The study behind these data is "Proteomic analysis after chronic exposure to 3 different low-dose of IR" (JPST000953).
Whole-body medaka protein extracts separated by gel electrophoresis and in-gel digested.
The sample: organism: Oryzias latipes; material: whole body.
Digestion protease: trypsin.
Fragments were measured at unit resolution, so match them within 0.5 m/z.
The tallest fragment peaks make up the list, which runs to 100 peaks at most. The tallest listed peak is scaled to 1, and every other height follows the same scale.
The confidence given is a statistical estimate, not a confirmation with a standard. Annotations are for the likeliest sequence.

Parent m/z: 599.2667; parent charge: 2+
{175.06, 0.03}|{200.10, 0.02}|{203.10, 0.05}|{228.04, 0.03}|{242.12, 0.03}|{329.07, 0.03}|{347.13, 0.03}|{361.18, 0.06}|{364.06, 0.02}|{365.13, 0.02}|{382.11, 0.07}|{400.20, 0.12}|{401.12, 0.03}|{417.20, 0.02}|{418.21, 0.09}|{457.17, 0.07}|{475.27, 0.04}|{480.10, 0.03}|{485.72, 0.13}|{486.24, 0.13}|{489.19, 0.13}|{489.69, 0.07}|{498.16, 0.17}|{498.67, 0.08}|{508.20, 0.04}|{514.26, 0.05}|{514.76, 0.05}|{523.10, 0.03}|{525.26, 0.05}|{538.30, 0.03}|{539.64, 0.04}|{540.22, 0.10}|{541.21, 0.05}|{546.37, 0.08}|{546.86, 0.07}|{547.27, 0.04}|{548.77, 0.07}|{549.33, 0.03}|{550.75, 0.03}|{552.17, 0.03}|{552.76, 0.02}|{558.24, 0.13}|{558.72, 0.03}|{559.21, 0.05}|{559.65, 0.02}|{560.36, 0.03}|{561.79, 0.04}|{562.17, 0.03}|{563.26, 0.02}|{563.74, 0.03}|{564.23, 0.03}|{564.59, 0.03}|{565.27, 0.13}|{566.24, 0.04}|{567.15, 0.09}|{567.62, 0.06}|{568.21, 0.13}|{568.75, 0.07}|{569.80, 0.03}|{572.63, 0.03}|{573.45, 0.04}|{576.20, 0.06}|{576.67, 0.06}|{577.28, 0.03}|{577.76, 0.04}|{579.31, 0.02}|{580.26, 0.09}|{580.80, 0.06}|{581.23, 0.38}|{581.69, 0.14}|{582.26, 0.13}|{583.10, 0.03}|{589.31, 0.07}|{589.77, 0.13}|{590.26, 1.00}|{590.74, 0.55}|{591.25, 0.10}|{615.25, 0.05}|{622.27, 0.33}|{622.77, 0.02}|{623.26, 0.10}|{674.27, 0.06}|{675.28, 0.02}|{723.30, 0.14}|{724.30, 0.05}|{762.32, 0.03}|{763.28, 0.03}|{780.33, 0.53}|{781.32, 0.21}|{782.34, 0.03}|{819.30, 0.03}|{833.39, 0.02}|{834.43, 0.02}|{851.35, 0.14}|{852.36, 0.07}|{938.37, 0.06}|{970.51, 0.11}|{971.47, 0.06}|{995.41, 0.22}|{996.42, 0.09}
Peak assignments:
175.06	y1
361.18	y2
508.20	y3
565.27	y4
622.27	y5
723.30	y6
780.33	y7
851.35	y8
938.37	y9
347.13	b4
418.21	b5
475.27	b6
576.20	b7
762.32	y7-H2O
833.39	y8-H2O
242.12	b3-H2O
329.07	b4-H2O
400.20	b5-H2O
457.17	b6-H2O
558.24	b7-H2O
615.25	b8-H2O
819.30	b10-H2O
995.41	a11
590.26	p-H2O(2+)
401.12	b5-H2O 13C
566.24	y4 13C
724.30	y6 13C
781.32	y7 13C
852.36	y8 13C
Peptide call: STASAGTGGM(ox)WR
Reliability: 0.99
Also possible: none close
Modified residues: oxidation on M10; Chemical formula: C48H76N16O18S; Error: -4.7 ppm; Explained intensity: 44%; Order not shown by the fragments: S1-A3